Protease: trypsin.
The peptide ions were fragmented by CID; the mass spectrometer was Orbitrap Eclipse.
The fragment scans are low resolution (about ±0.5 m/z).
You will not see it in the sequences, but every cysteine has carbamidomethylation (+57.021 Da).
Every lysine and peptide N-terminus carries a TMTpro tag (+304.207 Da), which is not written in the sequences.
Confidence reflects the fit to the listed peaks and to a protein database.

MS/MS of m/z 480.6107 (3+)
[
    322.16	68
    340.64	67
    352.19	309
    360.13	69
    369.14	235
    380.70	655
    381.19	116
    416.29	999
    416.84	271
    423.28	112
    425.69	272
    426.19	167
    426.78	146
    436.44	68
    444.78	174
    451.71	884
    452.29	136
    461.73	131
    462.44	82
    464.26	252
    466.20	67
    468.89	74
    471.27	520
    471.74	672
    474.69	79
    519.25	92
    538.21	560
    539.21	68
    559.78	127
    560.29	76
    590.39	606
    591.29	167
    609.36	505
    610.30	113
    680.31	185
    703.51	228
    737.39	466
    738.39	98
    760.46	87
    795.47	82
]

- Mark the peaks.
  y2: 322.16
y3: 423.28
y4: 538.21
y5: 609.36
y6: 680.31
y6^2: 340.64
y7: 737.39
y7^2: 369.14
y8^2: 425.69
b3: 590.39
b4: 703.51
b5: 760.46
b5^2: 380.70
b6^2: 416.29
b7^2: 451.71
b9^2: 559.78
y7-H2O^2: 360.13
y9-H2O^2: 466.20
y4 M+1: 539.21
b3 M+1: 591.29
y5 M+1: 610.30
y7 M+1: 738.39

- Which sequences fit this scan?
  SVVLGAADTFR
Certainty: confident, 99%

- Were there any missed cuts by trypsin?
  Missed sites: 0.

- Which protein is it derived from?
  Signal recognition particle receptor FtsY (ftsY, A0A291QGP8), residues 259 to 269.